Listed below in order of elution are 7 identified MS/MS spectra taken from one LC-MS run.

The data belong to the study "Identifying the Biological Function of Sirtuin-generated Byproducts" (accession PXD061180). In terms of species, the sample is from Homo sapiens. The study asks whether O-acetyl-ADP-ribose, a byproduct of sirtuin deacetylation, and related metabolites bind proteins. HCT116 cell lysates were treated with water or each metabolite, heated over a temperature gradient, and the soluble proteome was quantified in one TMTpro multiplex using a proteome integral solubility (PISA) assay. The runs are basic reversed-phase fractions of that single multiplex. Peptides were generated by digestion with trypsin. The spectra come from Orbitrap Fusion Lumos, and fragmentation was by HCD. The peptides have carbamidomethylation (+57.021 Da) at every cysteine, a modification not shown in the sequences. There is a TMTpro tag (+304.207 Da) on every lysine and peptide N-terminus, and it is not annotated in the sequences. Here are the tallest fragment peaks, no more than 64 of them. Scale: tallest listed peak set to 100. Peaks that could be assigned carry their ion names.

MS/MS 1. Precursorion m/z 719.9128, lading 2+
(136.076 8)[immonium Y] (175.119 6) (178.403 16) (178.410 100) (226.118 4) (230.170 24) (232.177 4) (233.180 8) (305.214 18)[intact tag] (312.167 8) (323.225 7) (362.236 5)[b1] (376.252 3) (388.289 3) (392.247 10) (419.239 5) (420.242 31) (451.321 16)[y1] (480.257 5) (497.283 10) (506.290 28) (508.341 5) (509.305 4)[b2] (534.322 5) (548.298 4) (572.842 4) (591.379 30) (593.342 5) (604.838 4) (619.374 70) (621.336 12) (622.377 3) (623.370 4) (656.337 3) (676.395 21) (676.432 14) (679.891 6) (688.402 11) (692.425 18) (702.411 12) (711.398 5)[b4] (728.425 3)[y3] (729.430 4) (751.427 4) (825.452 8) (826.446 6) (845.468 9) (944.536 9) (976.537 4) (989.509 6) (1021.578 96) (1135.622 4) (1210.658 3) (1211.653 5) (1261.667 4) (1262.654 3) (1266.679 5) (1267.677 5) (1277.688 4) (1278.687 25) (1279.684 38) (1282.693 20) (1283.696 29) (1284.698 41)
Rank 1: GFTTNYK
Confidence in the match: probable
Probable second peptide in the scan: DPVSAAVPAPGR [z=2] - y1 175.119, y5 497.283, y9 825.452, b6 845.468, b7 944.536, y11 1021.578

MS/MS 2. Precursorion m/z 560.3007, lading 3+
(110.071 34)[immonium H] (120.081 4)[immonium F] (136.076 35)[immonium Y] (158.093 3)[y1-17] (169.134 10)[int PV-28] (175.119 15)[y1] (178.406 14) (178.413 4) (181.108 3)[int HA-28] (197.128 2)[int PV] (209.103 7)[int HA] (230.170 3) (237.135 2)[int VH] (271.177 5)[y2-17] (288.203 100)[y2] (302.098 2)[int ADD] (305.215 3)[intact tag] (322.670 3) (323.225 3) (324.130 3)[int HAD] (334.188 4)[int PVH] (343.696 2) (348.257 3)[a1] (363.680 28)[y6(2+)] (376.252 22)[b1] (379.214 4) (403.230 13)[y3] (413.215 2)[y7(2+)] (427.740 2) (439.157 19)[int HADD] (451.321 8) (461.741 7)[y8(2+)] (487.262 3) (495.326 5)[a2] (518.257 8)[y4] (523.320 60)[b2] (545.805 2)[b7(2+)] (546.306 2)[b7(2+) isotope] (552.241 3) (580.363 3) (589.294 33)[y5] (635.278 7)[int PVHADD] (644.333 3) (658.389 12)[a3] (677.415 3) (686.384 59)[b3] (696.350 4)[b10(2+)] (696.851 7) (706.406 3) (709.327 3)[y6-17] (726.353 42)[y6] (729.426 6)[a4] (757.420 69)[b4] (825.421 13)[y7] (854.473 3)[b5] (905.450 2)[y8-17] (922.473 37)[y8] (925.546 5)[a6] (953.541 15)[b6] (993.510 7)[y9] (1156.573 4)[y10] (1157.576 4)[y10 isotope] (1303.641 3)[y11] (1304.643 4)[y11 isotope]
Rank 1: AFYAPVHADDLR
Confidence in the match: confident

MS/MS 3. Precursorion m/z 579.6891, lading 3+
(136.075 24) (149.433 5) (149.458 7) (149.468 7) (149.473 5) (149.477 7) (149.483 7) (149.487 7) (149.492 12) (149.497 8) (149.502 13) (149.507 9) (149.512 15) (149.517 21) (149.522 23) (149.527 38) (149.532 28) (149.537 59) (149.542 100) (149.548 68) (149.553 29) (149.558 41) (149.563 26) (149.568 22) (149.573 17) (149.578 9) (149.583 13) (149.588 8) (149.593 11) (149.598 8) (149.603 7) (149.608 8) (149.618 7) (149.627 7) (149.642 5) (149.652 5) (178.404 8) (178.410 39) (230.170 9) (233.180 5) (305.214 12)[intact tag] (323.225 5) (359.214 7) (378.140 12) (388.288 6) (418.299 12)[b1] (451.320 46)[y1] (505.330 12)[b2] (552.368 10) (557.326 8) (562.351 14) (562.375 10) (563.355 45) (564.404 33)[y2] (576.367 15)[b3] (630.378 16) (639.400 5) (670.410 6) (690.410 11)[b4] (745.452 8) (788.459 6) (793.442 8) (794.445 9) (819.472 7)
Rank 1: LSANQQNILK
Confidence in the match: probable

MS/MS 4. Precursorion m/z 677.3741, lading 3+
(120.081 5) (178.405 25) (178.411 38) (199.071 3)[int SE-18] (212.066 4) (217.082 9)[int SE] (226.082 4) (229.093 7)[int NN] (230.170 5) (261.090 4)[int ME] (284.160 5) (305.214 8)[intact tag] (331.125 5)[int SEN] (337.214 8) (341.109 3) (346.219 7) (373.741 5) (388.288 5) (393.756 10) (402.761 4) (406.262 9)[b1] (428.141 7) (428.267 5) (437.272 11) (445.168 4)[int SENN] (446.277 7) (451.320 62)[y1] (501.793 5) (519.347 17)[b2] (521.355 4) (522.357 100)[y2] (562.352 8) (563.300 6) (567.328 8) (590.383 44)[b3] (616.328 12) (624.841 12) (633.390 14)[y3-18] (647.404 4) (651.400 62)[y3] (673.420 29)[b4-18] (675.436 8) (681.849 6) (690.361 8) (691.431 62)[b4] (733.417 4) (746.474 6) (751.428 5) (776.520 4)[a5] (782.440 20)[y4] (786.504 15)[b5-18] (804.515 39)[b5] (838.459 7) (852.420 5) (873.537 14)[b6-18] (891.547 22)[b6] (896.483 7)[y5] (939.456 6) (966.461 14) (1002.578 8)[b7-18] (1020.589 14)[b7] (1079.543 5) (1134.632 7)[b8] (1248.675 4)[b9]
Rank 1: TLATLSENNMEAK
Confidence in the match: confident

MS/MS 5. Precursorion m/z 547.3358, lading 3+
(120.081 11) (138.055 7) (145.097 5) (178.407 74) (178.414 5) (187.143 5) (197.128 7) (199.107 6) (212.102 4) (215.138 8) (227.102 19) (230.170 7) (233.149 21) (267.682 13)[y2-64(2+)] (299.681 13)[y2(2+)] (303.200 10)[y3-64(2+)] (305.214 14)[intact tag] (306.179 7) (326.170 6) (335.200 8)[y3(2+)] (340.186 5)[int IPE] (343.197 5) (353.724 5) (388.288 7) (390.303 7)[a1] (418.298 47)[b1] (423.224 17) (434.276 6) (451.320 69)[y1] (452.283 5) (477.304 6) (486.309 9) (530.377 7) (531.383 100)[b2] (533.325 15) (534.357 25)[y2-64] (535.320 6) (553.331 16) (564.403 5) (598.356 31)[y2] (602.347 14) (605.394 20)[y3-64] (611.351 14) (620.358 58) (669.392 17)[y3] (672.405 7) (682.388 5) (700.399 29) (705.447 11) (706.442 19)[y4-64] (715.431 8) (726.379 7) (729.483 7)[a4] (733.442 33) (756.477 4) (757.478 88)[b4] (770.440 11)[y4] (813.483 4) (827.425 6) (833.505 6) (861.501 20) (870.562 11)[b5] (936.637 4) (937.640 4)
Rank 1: IIPEITAM[Oxidation]K
Confidence in the match: confident

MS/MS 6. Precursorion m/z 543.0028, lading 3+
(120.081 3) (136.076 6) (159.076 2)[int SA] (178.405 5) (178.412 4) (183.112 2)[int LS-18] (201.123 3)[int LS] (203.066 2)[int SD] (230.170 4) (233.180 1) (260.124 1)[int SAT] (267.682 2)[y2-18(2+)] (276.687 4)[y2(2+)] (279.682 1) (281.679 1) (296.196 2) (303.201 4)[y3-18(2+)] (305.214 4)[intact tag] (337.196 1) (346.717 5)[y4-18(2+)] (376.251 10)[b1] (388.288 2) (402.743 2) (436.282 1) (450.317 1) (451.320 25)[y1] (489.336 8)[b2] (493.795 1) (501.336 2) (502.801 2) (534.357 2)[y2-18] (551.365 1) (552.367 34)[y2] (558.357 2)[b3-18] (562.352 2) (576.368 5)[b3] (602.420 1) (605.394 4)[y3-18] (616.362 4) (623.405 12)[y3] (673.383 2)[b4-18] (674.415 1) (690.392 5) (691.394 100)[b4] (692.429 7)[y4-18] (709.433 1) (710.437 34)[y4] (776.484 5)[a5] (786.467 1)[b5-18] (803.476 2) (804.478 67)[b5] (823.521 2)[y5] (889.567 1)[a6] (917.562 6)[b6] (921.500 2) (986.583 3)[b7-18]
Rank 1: ALSDLISATK
Confidence in the match: confident

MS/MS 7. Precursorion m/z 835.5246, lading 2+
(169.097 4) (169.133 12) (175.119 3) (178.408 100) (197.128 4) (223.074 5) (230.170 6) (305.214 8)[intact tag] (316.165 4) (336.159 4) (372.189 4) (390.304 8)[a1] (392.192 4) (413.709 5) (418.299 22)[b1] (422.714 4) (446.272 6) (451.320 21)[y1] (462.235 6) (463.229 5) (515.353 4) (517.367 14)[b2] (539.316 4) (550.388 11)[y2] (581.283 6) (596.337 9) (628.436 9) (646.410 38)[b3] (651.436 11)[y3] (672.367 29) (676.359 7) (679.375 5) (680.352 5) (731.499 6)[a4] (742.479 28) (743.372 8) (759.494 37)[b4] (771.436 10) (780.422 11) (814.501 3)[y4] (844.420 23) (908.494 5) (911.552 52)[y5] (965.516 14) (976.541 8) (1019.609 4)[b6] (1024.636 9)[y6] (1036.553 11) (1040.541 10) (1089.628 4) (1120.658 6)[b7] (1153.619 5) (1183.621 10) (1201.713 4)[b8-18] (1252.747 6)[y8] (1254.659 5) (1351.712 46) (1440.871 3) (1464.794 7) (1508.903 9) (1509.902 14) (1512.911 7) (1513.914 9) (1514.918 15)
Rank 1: LVELPYTVK
Confidence in the match: confident
Probable second peptide in the scan: SFGM[Oxidation]TPVLPAFAGHVPEAVTR [z=3] - y1 175.119, y4 446.272, b2 539.316, b3 596.337, y6 672.367, b4 743.372, y7 771.436, b5 844.420, y8 908.494, y9 965.516, y10 1036.553, b7 1040.541, b8 1153.619, y11 1183.621, y12 1254.659, y13 1351.712, y14 1464.794